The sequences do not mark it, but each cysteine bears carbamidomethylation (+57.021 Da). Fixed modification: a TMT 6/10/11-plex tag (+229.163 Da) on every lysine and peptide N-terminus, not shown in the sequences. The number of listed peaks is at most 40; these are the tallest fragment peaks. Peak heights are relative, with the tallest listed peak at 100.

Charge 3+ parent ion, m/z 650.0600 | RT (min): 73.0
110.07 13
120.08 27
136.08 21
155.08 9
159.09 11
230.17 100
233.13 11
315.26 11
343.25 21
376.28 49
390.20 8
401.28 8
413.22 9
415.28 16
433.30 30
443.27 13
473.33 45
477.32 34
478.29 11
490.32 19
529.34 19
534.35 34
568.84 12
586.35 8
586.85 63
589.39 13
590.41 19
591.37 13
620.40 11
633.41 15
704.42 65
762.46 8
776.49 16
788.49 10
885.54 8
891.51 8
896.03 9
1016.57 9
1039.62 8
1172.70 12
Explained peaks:
- imm(W), 159.09
- cleaved tag, 230.17
- a1, 315.26
- b1, 343.25
- y1, 376.28
- b3^2, 415.28
- y2, 477.32
- b5^2, 529.34
- b6^2, 586.85
- y3, 590.41
- y4, 776.49
- y5, 891.51
- b6, 1172.70
Call: LKELDDWLTK [0.90]
Matched intensity: 46%; Backbone bonds with an ion: 7 of 9; Protein match: Dystrophin (Dmd, P11531); Protein's organism: Mus musculus; Order taken from the database: K2-E3, L4-D5
Probably co-isolated: LFVDPSQGLEVTGK/3 at m/z 650.05, with y2 433.30, b2 490.32, y3 534.35, b3 589.39, y4 633.41, b4 704.42, y5 762.46

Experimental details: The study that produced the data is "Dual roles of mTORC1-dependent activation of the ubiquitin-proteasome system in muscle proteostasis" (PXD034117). Sampled organism(s): Mus musculus. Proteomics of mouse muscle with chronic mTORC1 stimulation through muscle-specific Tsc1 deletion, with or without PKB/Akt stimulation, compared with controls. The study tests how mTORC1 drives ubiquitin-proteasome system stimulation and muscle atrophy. Sample details: material: skeletal muscle. The digest was prepared with trypsin. Spectra from Q Exactive HF.